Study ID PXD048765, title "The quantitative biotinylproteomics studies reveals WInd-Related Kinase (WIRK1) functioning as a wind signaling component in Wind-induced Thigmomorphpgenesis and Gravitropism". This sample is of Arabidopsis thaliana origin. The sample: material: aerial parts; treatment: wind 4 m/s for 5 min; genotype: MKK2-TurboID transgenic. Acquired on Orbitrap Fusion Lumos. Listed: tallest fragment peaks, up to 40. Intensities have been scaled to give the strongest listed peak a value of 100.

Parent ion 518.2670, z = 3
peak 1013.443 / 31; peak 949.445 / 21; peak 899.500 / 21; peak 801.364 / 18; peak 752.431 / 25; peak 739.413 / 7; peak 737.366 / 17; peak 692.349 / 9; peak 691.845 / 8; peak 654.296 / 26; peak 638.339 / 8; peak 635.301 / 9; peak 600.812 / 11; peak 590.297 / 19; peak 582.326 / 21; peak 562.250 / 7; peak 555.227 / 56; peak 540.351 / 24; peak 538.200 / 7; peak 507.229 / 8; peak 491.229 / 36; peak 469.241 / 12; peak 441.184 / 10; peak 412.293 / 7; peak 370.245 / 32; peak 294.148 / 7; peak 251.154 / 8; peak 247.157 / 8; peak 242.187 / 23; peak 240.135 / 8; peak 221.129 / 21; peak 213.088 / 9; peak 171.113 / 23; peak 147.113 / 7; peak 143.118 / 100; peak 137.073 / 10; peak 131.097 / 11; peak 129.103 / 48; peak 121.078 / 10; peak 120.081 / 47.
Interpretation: GLLKQPDFVNM[Oxidation]M[Oxidation]K, 99%
Modifications: oxidation on M11 and oxidation on M12
Precursor error: +0.2 ppm
Share of listed intensity explained: 85%
Source protein: Hsp70-Hsp90 organizing protein 2 (HOP2, Q5XEP2)
Protein's organism: Arabidopsis thaliana
Neutral mass: 1551.779 Da
Order not fixed by the main ion series: G1-L2, P6-D7
Fragment matches:
147.113	y1
294.148	y2
441.184	y3
555.227	y4
654.296	y5
801.364	y6
1013.443	y8
507.229	y8++
635.301	y10++
691.845	y11++
171.113	b2
412.293	b4
540.351	b5
752.431	b7
899.500	b8
129.103	y1-H2O
491.229	y4-CH4SO
538.200	y4-NH3
590.297	y5-CH4SO
737.366	y6-CH4SO
949.445	y8-CH4SO
562.250	y9-H2O++
143.118	a2
213.088	int. PD
242.187	int. LK
370.245	int. LKQ
469.241	int. KQPD
120.081	imm. F
692.349	y11++ 13C